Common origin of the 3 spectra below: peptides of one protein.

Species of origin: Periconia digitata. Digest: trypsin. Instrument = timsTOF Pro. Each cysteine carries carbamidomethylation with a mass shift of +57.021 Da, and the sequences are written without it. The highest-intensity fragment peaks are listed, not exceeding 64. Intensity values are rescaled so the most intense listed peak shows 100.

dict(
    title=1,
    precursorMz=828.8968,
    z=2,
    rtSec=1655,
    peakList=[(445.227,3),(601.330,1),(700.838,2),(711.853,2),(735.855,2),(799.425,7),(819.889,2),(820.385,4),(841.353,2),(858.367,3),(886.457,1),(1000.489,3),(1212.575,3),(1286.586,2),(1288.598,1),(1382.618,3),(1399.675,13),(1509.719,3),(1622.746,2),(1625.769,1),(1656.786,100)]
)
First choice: WALGNDNSPTRPLSE (prob. 99%)
Identified fragments: {"445.227": "y4", "601.330": "y5", "711.853": "b13^2", "735.855": "y14^2", "799.425": "y7", "819.889": "precursor-H2O^2", "820.385": "precursor-NH3^2", "841.353": "b8-NH3", "858.367": "b8", "886.457": "y8", "1000.489": "y9", "1212.575": "b11", "1286.586": "y12", "1399.675": "y13", "1509.719": "b14", "1656.786": "precursor"}

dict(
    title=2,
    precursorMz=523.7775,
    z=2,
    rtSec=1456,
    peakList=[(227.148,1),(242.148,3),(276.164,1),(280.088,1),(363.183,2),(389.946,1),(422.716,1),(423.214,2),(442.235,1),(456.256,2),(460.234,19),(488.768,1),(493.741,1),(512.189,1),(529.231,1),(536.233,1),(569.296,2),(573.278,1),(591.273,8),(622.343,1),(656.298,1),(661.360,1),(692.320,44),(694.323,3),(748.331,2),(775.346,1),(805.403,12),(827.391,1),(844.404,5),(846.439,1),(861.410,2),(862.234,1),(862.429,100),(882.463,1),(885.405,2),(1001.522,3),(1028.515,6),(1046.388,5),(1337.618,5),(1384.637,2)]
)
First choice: ALGLTMPSEK (prob. 99%)
Identified fragments: {"242.148": "b3", "363.183": "y3", "460.234": "y4", "591.273": "y5", "692.320": "y6", "805.403": "y7", "862.429": "y8"}

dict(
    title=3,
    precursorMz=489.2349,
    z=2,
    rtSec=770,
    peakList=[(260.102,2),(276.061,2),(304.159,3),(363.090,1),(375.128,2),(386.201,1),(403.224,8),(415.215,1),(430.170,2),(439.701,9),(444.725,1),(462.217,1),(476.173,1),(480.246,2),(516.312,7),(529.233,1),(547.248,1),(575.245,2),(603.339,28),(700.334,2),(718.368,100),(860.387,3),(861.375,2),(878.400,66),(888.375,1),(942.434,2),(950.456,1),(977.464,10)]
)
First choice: VCDSLVER (prob. 99%)
Identified fragments: {"260.102": "b2", "276.061": "int(CD)", "304.159": "y2", "375.128": "b3", "386.201": "y3-NH3", "403.224": "y3", "415.215": "int(DSLV)", "439.701": "y7^2", "476.173": "int(CDSL)", "516.312": "y4", "547.248": "a5", "575.245": "b5", "603.339": "y5", "718.368": "y6", "860.387": "y7-H2O", "861.375": "y7-NH3", "878.400": "y7", "977.464": "precursor"}

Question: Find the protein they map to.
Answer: Peptidase A1 domain-containing protein (PDIGIT_LOCUS2820, A0A9W4U7X2).

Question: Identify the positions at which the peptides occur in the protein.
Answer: ALGLTMPSEK (221-230), VCDSLVER (280-287), WALGNDNSPTRPLSE (678-692).

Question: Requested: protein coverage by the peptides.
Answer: A total of 33 of 692 residues (5%).